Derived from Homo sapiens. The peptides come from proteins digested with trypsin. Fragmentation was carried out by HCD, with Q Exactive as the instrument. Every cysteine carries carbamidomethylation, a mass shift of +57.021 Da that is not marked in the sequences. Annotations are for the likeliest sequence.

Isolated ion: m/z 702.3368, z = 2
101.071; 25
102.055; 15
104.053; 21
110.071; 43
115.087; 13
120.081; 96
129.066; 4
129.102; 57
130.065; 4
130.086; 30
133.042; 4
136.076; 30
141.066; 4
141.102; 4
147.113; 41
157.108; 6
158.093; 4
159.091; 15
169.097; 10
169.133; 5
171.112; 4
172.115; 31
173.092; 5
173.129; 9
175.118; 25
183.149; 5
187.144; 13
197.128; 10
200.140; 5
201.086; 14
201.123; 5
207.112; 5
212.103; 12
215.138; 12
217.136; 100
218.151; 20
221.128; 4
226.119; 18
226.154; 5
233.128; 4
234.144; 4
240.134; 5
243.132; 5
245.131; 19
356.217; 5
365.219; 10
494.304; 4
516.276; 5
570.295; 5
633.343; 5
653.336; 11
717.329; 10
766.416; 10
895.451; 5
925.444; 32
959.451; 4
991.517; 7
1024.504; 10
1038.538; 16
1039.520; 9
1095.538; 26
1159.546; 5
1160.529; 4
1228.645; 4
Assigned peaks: [(175.118, "y1"), (570.295, "y4"), (717.329, "y5"), (959.451, "y7"), (1159.546, "y9"), (245.131, "b2"), (157.108, "y1-H2O"), (158.093, "y1-NH3"), (653.336, "y5-CH4SO"), (766.416, "y6-CH4SO"), (1024.504, "y8-CH4SO"), (1095.538, "y9-CH4SO"), (217.136, "a2"), (102.055, "imm(E)"), (104.053, "imm(M)"), (110.071, "imm(H)")]
Peptide call: MIAEEIM(ox)EIH(ox)R
Confidence: uncertain
Also possible: none
Neutral mass: 1402.659 Da